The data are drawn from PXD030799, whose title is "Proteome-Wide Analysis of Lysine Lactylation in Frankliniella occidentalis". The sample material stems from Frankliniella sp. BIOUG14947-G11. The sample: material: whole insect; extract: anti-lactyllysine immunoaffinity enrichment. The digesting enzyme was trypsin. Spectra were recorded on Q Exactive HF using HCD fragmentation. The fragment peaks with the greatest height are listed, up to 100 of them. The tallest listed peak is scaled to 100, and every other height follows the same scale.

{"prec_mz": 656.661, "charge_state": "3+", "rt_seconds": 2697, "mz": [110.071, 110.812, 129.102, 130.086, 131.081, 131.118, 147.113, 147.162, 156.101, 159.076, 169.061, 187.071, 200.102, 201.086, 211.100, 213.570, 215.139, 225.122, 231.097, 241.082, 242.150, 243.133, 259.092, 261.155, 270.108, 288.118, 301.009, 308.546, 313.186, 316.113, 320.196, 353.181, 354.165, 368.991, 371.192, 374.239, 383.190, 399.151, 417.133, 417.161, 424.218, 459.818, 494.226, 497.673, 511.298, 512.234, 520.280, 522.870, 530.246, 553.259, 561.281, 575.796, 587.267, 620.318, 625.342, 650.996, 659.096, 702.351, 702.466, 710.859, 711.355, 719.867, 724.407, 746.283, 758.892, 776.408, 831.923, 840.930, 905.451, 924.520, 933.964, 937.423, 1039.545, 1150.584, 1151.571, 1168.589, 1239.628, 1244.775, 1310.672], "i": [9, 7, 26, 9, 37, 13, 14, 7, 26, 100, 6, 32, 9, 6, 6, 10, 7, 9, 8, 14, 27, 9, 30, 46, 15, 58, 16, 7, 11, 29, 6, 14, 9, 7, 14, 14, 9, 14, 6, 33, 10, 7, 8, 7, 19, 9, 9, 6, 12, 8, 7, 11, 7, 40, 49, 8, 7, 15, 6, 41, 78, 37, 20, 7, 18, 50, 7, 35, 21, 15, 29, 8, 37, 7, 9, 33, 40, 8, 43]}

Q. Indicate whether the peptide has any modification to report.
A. Yes. Reportable: lactylation on K11.

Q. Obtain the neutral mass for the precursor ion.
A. Take the m/z, subtract 1.00728, multiply what remains by 3, and you get 1966.961 Da.

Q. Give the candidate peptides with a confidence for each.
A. TGEELQAAEDK(+72.02)VNHLNK (prob. 90%)

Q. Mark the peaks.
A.
159.076	b2
711.355	y12-NH3++
288.118	b3
776.408	y13++
625.342	y5
261.155	y2
1310.672	y11
710.859	y12-H2O++
620.318	y10++
1239.628	y10
1039.545	y8
131.081	y2++
719.867	y12++
840.930	y14++
1168.589	y9
417.161	b4
187.071	int(GE)
259.092	int(EE)
316.113	int(GEE)
933.964	y16++
242.150	int(LQ)
129.102	y1-H2O
905.451	y15++
724.407	y6
511.298	y4
924.520	y7
270.108	b3-H2O
241.082	int(EE-H2O)
147.113	y1
374.239	y3
353.181	int(ELQ-H2O)
371.192	int(ELQ)
399.151	b4-H2O
530.246	b5
575.796	y9-H2O++
313.186	int(LQA)
200.102	int(QA)
1151.571	y9-NH3
243.133	int(EL)
110.071	imm H
130.086	y1-NH3
512.234	b5-H2O
225.122	int(EL-H2O)
520.280	y8++
231.097	int(EE-CO)
1150.584	y9-H2O
215.139	int(EL-CO)
831.923	y14-H2O++
201.086	int(AE)
169.061	int(GE-H2O)

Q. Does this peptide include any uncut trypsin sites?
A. No site was missed.

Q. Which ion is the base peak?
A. What appears at m/z 159.076 is b2, namely the first 2 residues (TG), charge 1+.

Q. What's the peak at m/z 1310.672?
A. The peak at m/z 1310.672 comes from y11, that is, the last 11 residues (AAEDKVNHLNK), charge 1+.